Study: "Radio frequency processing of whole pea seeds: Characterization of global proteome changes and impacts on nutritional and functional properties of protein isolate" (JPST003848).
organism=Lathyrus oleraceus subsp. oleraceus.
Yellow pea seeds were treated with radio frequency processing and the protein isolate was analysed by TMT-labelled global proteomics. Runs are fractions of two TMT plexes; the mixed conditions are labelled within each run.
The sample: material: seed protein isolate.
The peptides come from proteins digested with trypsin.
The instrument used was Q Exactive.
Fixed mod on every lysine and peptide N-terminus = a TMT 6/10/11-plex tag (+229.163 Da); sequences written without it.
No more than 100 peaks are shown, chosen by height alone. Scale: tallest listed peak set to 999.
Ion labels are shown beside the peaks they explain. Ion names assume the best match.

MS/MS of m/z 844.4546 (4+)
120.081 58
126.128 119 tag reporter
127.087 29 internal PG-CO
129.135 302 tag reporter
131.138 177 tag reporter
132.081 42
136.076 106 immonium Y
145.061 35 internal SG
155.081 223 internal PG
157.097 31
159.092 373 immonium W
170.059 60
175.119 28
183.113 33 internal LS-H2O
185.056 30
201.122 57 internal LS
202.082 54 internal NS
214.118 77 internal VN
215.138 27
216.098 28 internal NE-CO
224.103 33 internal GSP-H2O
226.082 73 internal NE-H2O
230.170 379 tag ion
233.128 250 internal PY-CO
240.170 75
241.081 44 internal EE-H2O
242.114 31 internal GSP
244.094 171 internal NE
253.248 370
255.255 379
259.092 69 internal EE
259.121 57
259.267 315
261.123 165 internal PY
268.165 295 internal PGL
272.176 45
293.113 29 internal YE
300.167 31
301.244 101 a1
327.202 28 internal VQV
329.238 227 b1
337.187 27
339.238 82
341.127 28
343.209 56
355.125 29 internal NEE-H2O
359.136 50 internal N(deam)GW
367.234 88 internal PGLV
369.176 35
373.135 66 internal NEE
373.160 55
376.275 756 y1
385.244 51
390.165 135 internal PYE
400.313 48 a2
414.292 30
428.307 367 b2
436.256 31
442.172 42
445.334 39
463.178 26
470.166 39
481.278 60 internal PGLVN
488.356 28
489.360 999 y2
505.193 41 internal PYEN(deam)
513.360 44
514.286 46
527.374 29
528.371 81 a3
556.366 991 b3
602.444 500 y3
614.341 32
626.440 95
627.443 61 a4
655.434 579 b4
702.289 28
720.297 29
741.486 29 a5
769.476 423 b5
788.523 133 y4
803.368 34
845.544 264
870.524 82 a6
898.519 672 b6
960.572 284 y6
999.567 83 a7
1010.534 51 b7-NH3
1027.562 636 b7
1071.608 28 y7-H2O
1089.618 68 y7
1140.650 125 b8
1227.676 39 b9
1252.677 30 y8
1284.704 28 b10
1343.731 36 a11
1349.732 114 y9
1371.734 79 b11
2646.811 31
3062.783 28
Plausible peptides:
1. VVQVNEELSGSPGLVNSSPYEN(deam)GWIIK | 0.95
Monoisotopic mass: 3373.7811 Da
Precursor error: +2.4 ppm
Intensity explained: 80%
Bonds covered: 19 of 26
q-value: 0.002
Protein: Glycine cleavage system H protein (KIW84_073349, A0A9D4ZVG3)
Protein positions: 100-126
Species: Pisum sativum
Residues the ladder does not order: P12-S18, N22-G23